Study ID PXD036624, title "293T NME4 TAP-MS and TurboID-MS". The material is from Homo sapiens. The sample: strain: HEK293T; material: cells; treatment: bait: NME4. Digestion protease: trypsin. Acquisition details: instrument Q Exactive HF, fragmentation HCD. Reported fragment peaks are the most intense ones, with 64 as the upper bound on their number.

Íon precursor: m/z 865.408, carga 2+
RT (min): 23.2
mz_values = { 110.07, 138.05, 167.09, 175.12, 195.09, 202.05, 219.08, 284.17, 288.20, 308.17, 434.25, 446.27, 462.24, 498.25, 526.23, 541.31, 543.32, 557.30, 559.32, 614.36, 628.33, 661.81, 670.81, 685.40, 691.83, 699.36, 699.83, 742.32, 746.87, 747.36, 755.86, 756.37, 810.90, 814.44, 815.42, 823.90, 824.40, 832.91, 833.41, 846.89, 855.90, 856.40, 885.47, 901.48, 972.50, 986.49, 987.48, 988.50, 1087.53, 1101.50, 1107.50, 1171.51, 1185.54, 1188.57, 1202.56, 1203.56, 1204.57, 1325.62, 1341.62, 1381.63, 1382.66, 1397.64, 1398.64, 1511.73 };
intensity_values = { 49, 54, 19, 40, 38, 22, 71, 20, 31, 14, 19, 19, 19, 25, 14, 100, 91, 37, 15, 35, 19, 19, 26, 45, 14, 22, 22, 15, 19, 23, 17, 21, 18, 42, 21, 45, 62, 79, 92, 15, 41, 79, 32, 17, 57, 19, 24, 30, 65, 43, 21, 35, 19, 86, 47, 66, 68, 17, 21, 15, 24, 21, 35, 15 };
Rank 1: AM[Oxidation]IGH[Oxidation]TDSAEAAPGTIR
Certainty: low, 60%
Fragment matches:
  175.12 y1 +R
  288.20 y2 +I
  446.27 y4 +GT
  543.32 y5 +P
  614.36 y6 +A
  685.40 y7 +A
  814.44 y8 +E
  885.47 y9 +A
  972.50 y10 +S
  1087.53 y11 +D
  1188.57 y12 +T
  1341.62 y13 +H[Oxidation]
  1398.64 y14 +G
  699.83 y14++
  1511.73 y15 +I
  756.37 y15++
  219.08 b2 +AM[Oxidation]
  1381.63 y14-NH3
  747.36 y15-H2O++
  833.41 prec-CH4SO++
  856.40 prec-H2O++
  110.07 immonium H